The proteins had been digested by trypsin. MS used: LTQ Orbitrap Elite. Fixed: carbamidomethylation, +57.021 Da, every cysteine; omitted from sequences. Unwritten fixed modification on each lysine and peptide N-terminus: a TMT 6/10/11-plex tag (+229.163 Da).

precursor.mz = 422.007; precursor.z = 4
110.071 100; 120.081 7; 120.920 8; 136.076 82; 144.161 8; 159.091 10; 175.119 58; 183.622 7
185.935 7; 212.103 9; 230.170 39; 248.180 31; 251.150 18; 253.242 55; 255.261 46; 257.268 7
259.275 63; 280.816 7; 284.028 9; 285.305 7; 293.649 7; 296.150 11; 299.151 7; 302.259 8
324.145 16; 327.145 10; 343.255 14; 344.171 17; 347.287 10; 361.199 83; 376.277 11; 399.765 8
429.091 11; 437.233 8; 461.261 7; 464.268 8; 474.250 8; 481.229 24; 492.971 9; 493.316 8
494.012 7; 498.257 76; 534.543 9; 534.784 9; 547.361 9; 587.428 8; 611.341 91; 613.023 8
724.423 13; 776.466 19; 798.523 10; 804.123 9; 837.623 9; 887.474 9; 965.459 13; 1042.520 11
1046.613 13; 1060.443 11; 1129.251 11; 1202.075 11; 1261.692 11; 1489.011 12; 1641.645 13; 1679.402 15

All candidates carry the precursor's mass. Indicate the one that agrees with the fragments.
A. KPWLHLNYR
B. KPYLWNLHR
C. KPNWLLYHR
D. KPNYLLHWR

Candidate D.

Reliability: 99%
Fragment matches: 110.071 imm. H, 136.076 imm. Y, 159.091 imm. W, 175.119 y1, 212.103 int PN, 230.170 tag ion, 251.150 int LH, 296.150 int HW-CO, 324.145 int HW, 344.171 y2-NH3, 361.199 y2, 399.765 b3++, 481.229 y3-NH3, 498.257 y3, 587.428 b1, 611.341 y4, 724.423 y5, 798.523 b3